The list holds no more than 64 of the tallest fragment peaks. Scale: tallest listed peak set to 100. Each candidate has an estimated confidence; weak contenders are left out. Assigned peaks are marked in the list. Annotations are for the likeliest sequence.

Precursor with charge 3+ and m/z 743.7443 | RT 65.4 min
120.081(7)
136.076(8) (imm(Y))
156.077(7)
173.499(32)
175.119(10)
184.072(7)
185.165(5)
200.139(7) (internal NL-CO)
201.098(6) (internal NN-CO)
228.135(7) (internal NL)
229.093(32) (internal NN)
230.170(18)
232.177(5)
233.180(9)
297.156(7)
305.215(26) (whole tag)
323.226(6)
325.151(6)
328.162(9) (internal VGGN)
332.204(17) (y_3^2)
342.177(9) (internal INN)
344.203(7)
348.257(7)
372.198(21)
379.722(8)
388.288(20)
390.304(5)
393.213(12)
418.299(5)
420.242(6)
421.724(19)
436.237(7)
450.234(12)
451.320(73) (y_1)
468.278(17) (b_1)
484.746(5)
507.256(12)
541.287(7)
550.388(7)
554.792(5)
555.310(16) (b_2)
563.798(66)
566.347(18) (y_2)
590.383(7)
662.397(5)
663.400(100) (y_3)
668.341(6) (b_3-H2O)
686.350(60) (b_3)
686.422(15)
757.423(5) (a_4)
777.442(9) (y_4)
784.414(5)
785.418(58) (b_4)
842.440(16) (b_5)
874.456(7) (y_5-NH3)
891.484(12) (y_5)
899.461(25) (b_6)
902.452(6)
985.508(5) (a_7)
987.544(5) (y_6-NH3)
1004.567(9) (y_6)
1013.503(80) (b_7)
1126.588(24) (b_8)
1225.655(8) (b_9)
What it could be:
1. (+304.21)-YSMVGGNLVINNPDK(+304.21) (confidence 99%)
PTMs: a TMTpro tag on the N-terminus and a TMTpro tag on K15
Formula: C86[13C]14H163N21[15N]4O29S
Precursor error: -0.4 ppm
Intensity explained: 64%
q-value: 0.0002
Source protein: Contactin-1 (Cntn1, Q63198)
Species: Rattus norvegicus
Precursor neutral mass: 2228.211 Da
Order not shown by the fragments: none

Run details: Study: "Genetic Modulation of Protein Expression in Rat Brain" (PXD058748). Organism of origin: Rattus norvegicus. Experimental condition: material: whole brain. Peptides were produced with trypsin as the protease. The instrument was Orbitrap Fusion, and the fragmentation method was HCD.